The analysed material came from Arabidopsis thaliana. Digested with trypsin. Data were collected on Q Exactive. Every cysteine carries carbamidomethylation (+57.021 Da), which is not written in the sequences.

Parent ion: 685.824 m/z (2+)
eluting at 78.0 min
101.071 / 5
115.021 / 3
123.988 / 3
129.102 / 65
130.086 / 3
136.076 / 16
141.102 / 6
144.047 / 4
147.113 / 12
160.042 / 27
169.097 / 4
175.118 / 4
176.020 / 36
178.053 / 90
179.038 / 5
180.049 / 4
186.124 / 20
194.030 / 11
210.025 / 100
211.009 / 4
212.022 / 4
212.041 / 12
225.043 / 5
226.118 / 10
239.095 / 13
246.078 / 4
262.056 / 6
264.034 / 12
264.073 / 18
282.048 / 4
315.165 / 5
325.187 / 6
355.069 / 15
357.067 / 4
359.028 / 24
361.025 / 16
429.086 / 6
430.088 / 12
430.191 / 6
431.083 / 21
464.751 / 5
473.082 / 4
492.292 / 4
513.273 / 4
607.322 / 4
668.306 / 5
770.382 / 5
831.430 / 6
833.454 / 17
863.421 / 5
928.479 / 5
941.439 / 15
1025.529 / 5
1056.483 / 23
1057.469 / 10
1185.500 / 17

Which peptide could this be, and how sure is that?
GKEN[Deamidated]GNYDLFGR
Reliability: very strong, 99%

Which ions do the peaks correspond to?
y9 1056.483; b2 186.124; y10 1185.500; immonium Y 136.076; y8 941.439; b4 430.191; b3 315.165; y6 770.382; y1 175.118; y5 607.322; y4 492.292; b2-17 169.097

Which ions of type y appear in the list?
y1, y4, y5, y6, y8, y9 and y10.

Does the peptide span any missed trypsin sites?
Cleavage was missed after K2, for a total of 1.

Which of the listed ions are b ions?
b2, b3 and b4.

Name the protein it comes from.
ELKS/Rab6-interacting/CAST family protein (At1g03290, Q9ZVT0), residues 159 to 170.